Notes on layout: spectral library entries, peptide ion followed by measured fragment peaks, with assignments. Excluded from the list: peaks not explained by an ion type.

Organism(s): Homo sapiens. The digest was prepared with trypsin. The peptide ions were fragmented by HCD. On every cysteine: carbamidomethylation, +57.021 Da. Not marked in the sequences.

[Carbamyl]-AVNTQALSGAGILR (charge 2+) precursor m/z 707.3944
[101.071,124] (imm(Q))
[115.051,177] (b1)
[143.118,165] (internal-GI-CO)
[171.112,154] (internal-GI)
[175.119,489] (y1)
[186.123,125] (a2)
[188.102,100] (internal-NT-CO)
[198.087,167] (internal-NT-H2O)
[212.103,77] (internal-TQ-H2O)
[214.118,661] (b2)
[216.098,355] (internal-NT)
[230.112,94] (internal-TQ)
[271.177,90] (y2-NH3)
[283.139,77] (internal-TQA-H2O)
[288.202,164] (y2)
[297.155,94] (internal-VNT-H2O)
[301.150,107] (internal-TQA)
[315.167,112] (internal-VNT)
[326.144,171] (internal-NTQ-H2O)
[328.160,132] (b3)
[344.154,94] (internal-NTQ)
[411.197,147] (b4-H2O)
[412.186,61] (b4-NH3)
[415.192,82] (internal-NTQA)
[429.209,204] (b4)
[458.308,226] (y4)
[529.346,110] (y5)
[539.253,62] (b5-H2O)
[586.367,465] (y6)
[611.279,54] (b6-NH3)
[628.302,200] (b6)
[673.398,902] (y7)
[786.482,807] (y8)
[857.519,1000] (y9)
[968.555,143] (y10-NH3)
[985.577,381] (y10)
[1086.627,296] (y11)
[1183.644,100] (y12-NH3)
[1200.668,185] (y12)
Estimated confidence: 0.99

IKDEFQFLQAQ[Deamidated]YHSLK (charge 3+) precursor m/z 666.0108
[120.081,793] (imm(F))
[129.102,1000] (y1-H2O)
[136.075,288] (imm(Y))
[147.112,222] (y1)
[201.122,71] (internal-SL)
[242.148,81] (internal-LQ)
[245.076,373] (internal-DE)
[276.134,742] (internal-FQ)
[347.228,103] (y3)
[424.214,117] (y7++)
[454.726,112] (b7++)
[479.244,111] (y8-H2O++)
[484.285,73] (y4)
[647.343,340] (y5)
[755.879,109] (y12++)
[761.377,265] (b6)
[776.394,372] (y6)
[847.433,858] (y7)
[877.922,295] (y14++)
[908.453,887] (b7)
[941.980,174] (y15++)
[957.473,121] (y8-H2O)
[958.466,459] (y8-NH3)
[975.491,564] (y8)
[1021.529,306] (b8)
[1088.577,272] (y9)
[1235.638,219] (y10)
Estimated confidence: 0.99

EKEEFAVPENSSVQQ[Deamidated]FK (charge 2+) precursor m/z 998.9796
[120.081,51] (imm(F))
[129.103,282] (y1-H2O)
[147.113,66] (y1)
[227.103,83] (internal-PE)
[240.135,225] (b2-H2O)
[258.109,53] (internal-QQ[Deamidated])
[258.146,160] (b2)
[259.092,70] (internal-EE)
[294.181,127] (y2)
[341.145,85] (internal-PEN)
[369.177,116] (b3-H2O)
[387.188,177] (b3)
[388.151,120] (internal-EEF-H2O)
[405.214,77] (y3-H2O)
[406.161,123] (internal-EEF)
[423.223,84] (y3)
[428.178,86] (internal-PENS)
[440.215,57] (internal-VPEN)
[477.197,119] (internal-EEFA)
[515.210,61] (internal-PENSS)
[534.256,129] (y9++)
[551.282,200] (y4)
[614.280,67] (internal-PENSSV)
[645.289,64] (b5-H2O)
[650.352,97] (y5)
[716.324,100] (b6-H2O)
[734.335,77] (b6)
[737.384,73] (y6)
[805.408,50] (a7)
[815.394,71] (b7-H2O)
[824.416,101] (y7)
[833.404,117] (b7)
[938.461,102] (y8)
[1146.549,60] (y10-H2O)
[1147.526,59] (y10-NH3)
[1164.554,1000] (y10)
[1263.623,214] (y11)
[1334.661,136] (y12)
[1481.739,71] (y13)
Estimated confidence: 0.90
Could also be: EKEEFAVPENSSVQ[Deamidated]QFK (0.05)

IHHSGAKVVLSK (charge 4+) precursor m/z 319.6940
[110.072,452] (imm(H))
[129.103,1000] (y1-H2O)
[130.087,253] (y1-NH3)
[147.113,351] (y1)
[171.149,136] (internal-VV-CO)
[185.165,92] (internal-VL-CO)
[199.145,71] (internal-VV)
[201.124,58] (internal-LS)
[213.160,24] (internal-VL)
[216.135,167] (y2-H2O)
[225.098,50] (internal-HS)
[234.145,579] (y2)
[247.130,54] (internal-HH-CO)
[251.151,231] (b2)
[275.126,336] (internal-HH)
[329.219,59] (y3-H2O)
[347.229,597] (y3)
[353.158,63] (internal-HSGA)
[370.199,94] (b3-H2O)
[444.780,24] (y9++)
[446.298,373] (y4)
[513.311,67] (y10++)
[545.367,197] (y5)
[575.307,37] (a6)
[603.299,103] (b6)
Estimated confidence: 0.99